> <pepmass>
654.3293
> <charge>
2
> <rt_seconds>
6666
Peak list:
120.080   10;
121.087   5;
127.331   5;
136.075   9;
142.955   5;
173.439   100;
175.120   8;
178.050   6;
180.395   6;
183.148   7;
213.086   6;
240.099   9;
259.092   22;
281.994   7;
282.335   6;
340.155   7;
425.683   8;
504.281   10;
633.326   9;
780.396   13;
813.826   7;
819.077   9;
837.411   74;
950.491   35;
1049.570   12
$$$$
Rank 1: EEVLGFEELSR
ID confidence: 0.99
PTMs: none; Chemical formula: C57H90N14O21; Precursor mass error: +2.7 ppm; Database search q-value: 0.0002; Source protein: Centrosomal protein of 295 kDa (Cep295, Q8BQ48); Taxon: Mus musculus; Precursor neutral mass: 1306.644 Da; Order taken from the database: E8-S10
Assigned peaks: imm. F 120.080 | y1 175.120 | b2 259.092 | b3-H2O 340.155 | y4 504.281 | y5 633.326 | y6 780.396 | y7 837.411 | y8 950.491 | y9 1049.570

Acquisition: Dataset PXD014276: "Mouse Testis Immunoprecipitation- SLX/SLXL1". The sample originates from Mus musculus. The sample: material: testis lysate; treatment: SLX/SLXL1 antibody immunoprecipitation. Proteins were subjected to digestion with trypsin. Acquired with HCD fragmentation.